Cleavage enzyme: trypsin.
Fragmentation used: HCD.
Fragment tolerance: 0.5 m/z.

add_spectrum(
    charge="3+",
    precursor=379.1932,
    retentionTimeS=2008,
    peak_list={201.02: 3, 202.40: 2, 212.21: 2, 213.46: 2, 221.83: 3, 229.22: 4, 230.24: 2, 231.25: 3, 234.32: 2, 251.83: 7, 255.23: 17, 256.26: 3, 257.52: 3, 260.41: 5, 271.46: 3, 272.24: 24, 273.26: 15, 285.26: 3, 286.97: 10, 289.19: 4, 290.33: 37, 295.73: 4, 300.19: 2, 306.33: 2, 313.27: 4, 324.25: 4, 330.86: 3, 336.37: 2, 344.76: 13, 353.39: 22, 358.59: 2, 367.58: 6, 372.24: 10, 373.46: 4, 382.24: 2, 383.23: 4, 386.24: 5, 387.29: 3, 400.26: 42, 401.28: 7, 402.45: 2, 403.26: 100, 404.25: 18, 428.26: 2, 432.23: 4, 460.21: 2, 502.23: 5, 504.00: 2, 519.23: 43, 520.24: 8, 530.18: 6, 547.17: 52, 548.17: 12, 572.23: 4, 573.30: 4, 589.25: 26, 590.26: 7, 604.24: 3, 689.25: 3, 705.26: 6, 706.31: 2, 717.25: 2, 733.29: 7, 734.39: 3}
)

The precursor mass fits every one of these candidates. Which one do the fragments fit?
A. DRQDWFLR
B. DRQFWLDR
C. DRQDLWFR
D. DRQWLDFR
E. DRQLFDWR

Option B, DRQFWLDR.

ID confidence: 99%
Peak labels: {"290.33": "y2", "403.26": "y3", "589.25": "y4", "272.24": "b2", "400.26": "b3", "547.17": "b4", "733.29": "b5", "255.23": "b2-17", "372.24": "a3", "401.28": "b3 M+1", "404.25": "y3 M+1", "548.17": "b4 M+1", "590.26": "y4 M+1", "734.39": "b5 M+1"}